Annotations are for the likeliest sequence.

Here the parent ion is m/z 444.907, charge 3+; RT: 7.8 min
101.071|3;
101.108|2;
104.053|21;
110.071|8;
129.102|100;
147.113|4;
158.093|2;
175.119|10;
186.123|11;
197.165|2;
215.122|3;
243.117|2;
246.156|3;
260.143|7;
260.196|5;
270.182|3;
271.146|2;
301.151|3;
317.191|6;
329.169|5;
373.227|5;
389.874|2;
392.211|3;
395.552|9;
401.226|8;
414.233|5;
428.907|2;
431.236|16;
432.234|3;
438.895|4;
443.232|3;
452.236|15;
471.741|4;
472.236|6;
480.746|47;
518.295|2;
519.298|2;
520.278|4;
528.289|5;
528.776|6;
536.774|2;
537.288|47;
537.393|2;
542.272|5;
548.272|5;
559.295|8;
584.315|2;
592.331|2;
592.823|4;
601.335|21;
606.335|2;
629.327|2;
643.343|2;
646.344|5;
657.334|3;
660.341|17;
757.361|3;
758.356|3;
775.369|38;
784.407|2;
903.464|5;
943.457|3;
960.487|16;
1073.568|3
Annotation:
m/z 101.071: immonium Q
m/z 101.108: immonium K
m/z 104.053: immonium M
m/z 158.093: y1-NH3
m/z 175.119: y1
m/z 186.123: internal-GK
m/z 243.117: b2-NH3
m/z 246.156: y2
m/z 260.143: b2
m/z 301.151: internal-GKD
m/z 317.191: y3
m/z 373.227: b3
m/z 401.226: y11^3+
m/z 414.233: internal-IGKD
m/z 431.236: y4
m/z 443.232: b8-NH3^2+
m/z 452.236: y8^2+
m/z 471.741: y9-H2O^2+
m/z 472.236: y9-NH3^2+
m/z 480.746: y9^2+
m/z 528.289: y10-H2O^2+
m/z 528.776: y10-NH3^2+
m/z 537.288: y10^2+
m/z 542.272: y5-NH3
m/z 559.295: y5
m/z 592.331: y11-H2O^2+
m/z 592.823: y11-NH3^2+
m/z 601.335: y11^2+
m/z 660.341: y6
m/z 757.361: y7-H2O
m/z 775.369: y7
m/z 903.464: y8
m/z 943.457: y9-NH3
m/z 960.487: y9
m/z 1073.568: y10
Candidates, best first:
* MKIGKDTQNAAR 99%
Mods: none; Molecular formula: C54H97N19O18S; Calculated monoisotopic mass: 1331.6980 Da; Bonds covered: 11 of 11

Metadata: Species sampled: Akkermansia muciniphila ATCC BAA-835. Conditions of this sample: strain: MucT (ATCC BAA-835); material: cells; medium: basal medium; treatment: vehicle control; time: 21 h. Enzyme used for proteolysis: trypsin. Peptides were fragmented with HCD and the spectra were recorded on Orbitrap Exploris 480.